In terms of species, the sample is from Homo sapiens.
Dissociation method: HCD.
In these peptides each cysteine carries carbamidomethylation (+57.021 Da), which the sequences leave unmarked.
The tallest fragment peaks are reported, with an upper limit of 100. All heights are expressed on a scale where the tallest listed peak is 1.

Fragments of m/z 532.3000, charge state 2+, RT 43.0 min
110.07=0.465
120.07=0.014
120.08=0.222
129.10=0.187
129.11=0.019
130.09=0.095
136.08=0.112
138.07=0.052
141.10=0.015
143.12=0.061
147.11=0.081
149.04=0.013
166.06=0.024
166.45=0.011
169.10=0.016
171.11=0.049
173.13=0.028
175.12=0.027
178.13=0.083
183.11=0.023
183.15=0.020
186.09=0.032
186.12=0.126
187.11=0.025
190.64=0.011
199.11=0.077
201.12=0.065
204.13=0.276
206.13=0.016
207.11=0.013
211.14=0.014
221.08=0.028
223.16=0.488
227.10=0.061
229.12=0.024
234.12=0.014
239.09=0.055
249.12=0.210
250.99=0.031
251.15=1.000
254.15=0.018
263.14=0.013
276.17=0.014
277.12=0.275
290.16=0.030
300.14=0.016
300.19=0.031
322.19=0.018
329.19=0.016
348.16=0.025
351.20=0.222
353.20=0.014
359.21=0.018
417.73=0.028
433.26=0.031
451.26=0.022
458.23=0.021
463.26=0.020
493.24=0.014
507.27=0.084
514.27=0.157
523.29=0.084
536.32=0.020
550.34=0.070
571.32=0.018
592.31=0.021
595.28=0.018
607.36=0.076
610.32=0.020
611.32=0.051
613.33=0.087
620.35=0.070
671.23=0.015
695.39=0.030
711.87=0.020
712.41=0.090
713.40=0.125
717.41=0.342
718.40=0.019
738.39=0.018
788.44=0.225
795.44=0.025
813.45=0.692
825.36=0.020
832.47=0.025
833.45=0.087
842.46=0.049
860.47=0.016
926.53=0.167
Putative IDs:
* HLTVVYFGK (confidence 99%)
Chemical formula: C52H78N12O12 | Calculated monoisotopic mass: 1062.5862 Da | Precursor error: -0.7 ppm | Explained intensity: 69% | Precursor neutral mass: 1062.585 Da | Stretches of unproven order: none
Peak labels: 110.07: imm H | 120.08: imm F | 129.10: y1-H2O | 130.09: y1-NH3 | 136.08: imm Y | 147.11: y1 | 173.13: internal-TV-CO | 183.11: internal-TV-H2O | 186.12: y2-H2O | 187.11: y2-NH3 | 201.12: internal-TV | 204.13: y2 | 223.16: a2 | 249.12: y4-NH3 2+ | 251.15: b2 | 263.14: internal-VY | 300.19: internal-TVV | 351.20: y3 | 433.26: b4-H2O | 451.26: b4 | 463.26: internal-TVVY | 514.27: y4 | 523.29: precursor-H2O 2+ | 550.34: b5 | 613.33: y5 | 695.39: b6-H2O | 712.41: y6 | 713.40: b6 | 795.44: y7-H2O | 813.45: y7 | 832.47: a7 | 842.46: b7-H2O | 860.47: b7 | 926.53: y8